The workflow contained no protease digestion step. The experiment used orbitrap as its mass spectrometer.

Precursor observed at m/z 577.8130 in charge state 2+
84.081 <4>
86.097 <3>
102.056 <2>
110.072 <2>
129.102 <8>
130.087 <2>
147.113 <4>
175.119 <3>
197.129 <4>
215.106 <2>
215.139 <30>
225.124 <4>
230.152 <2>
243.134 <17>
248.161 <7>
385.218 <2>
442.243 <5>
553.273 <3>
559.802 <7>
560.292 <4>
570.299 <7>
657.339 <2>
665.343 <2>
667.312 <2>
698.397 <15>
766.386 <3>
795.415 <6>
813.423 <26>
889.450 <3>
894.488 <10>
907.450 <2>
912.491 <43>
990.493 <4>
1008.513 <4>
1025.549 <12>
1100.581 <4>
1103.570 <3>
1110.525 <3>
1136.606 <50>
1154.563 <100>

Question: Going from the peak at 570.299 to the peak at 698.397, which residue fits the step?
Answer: The difference is 128.098, which corresponds to lysine (K), residue mass 128.095.

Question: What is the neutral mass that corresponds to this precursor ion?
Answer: In daltons, 1153.611, from (m/z − 1.00728) × 2.

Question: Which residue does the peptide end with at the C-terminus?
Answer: Lysine (K)

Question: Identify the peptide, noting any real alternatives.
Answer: EIVDKQGHTK, 99%

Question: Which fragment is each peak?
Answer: y1 at 147.113, y2 at 248.161, y3 at 385.218, y4 at 442.243, y5 at 570.299, y6 at 698.397, y7 at 813.423, y8 at 912.491, b2 at 243.134, b9 at 1008.513, y1-H2O at 129.102, y1-NH3 at 130.087, y2-H2O at 230.152, y5-NH3 at 553.273, y7-H2O at 795.415, y8-H2O at 894.488, b2-H2O at 225.124, b8-H2O at 889.450, b9-H2O at 990.493, a1 at 102.056, a2 at 215.139, immonium K-NH3 at 84.081, immonium L/I at 86.097, immonium H at 110.072

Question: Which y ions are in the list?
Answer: y1, y2, y3, y4, y5, y6, y7 and y8.

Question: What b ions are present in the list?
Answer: b2 and b9.

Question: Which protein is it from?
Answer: Hyccin (HYCC1, Q9BYI3), residues 112 to 121.

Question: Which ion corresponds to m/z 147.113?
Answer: m/z 147.113 is due to y1, that is, the last residue (K), charge 1+.